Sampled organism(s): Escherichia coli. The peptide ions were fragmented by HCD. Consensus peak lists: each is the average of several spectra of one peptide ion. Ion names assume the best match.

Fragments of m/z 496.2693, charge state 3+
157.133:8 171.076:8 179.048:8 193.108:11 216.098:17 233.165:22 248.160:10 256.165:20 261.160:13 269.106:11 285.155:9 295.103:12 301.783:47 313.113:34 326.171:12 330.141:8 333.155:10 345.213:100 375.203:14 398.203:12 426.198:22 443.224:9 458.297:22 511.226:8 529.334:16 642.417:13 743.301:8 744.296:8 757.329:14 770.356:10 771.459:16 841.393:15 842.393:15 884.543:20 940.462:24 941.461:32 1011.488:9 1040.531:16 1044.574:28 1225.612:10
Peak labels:
mz,ion
248.160,y2
345.213,y3
458.297,y4
529.334,y5
642.417,y6
771.459,y7
884.543,y8
1044.574,y9
216.098,b2
330.141,b3
443.224,b4
256.165,y5-H2O++
313.113,b3-NH3
426.198,b4-NH3
940.462,b8-H2O
1011.488,b9-H2O
Proposed peptide: QSNLC[Carbamidomethyl]LEIALPTK (prob. 99%)
Modifications: carbamidomethylation on C5
Elemental formula: C64H111N17O21S
Explained intensity: 52%
Residues the ladder does not order: Q1-S2, T12-K13